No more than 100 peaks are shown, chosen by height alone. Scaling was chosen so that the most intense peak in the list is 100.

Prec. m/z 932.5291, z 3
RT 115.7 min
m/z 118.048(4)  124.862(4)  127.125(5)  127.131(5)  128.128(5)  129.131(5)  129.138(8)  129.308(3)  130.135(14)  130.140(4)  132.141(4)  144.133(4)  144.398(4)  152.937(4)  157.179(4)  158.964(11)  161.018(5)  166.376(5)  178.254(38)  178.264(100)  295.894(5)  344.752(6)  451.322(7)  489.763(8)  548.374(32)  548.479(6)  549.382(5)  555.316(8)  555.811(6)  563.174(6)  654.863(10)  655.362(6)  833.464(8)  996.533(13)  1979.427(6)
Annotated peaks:
m/z 127.125: reporter ion
m/z 127.131: reporter ion
m/z 128.128: reporter ion
m/z 129.131: reporter ion
m/z 129.138: reporter ion
m/z 130.135: reporter ion
m/z 130.140: reporter ion
m/z 132.141: reporter ion
m/z 451.322: y1
m/z 548.374: y2
m/z 549.382: y2 M+1
m/z 833.464: b5
m/z 996.533: b6
Peptide call: [TMTpro]-QGLETYLQAVILENEELPK[TMTpro]
Match probability: 60%

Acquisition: The sample under study is from Mus musculus. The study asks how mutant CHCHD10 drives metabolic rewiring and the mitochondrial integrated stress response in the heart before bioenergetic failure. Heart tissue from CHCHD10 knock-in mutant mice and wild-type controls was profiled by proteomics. The sample: material: heart. The enzyme used for digestion was trypsin. Mass spectrometer: Orbitrap Fusion Lumos. Fragmentation method: HCD.